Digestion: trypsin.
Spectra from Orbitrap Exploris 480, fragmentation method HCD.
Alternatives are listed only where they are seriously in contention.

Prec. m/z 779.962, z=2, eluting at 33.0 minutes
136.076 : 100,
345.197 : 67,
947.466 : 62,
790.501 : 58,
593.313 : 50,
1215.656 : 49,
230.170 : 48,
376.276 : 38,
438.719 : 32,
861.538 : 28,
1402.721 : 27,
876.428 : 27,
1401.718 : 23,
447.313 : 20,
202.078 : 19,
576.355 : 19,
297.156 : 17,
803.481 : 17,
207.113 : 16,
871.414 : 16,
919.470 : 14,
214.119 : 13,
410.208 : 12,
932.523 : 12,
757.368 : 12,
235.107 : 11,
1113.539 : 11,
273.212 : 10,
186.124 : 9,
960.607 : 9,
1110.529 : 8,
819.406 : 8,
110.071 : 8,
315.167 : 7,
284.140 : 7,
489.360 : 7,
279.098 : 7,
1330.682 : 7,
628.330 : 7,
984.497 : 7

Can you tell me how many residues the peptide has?
The peptide has 13 residues.

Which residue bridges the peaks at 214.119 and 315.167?
The gap equals 101.048 and corresponds to threonine (T), which has a residue mass of 101.048.

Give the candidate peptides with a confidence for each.
NVTVNAVAPGFIK[TMT6plex] 0.99

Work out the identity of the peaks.
  186.12 a(2)
  214.12 b(2)
  230.17 whole tag
  297.16 b(3)-H2O
  315.17 b(3)
  376.28 y(1)
  489.36 y(2)
  790.50 y(5)
  861.54 y(6)
  960.61 y(7)